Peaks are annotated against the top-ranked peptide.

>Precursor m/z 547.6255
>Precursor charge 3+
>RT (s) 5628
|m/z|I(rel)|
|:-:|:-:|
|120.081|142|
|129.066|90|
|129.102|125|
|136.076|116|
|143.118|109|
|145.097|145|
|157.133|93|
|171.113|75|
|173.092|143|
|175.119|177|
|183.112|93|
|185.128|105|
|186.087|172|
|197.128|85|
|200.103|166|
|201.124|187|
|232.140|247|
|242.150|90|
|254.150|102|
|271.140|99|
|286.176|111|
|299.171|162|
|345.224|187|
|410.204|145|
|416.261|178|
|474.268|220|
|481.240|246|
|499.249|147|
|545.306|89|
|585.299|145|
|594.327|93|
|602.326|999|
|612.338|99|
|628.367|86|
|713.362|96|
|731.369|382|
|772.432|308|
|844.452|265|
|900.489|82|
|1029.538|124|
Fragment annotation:
143.118 → int VA-CO
157.133 → int AI-CO
171.113 → int VA
175.119 → y1
185.128 → int AI
186.087 → int GQ
200.103 → int AQ
201.124 → a2
232.140 → y2
242.150 → int QL
271.140 → int AQA
299.171 → int VAQ
345.224 → y3
410.204 → b4-H2O
474.268 → y4
481.240 → b5-H2O
499.249 → b5
585.299 → y5-NH3
594.327 → b6-H2O
602.326 → y5
612.338 → b6
713.362 → y6-H2O
731.369 → y6
844.452 → y7
1029.538 → y9
Peptide call: EVAQAIGQLEQELGR
Est. probability: 0.99
Runners-up: none
Molecular formula: C69H117N21O25
Share of listed intensity explained: 72%
Bonds covered: 9 of 14
Protein match: RNA polymerase sigma factor FliA (fliA, P0AEM8)
Position in protein: 99-113
Species: Escherichia coli

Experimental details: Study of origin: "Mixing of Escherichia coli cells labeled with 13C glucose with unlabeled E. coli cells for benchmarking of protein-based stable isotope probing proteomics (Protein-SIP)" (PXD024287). The sample comes from Escherichia coli. Enzymatic digestion was performed using trypsin. Instrument: Q Exactive Plus, HCD.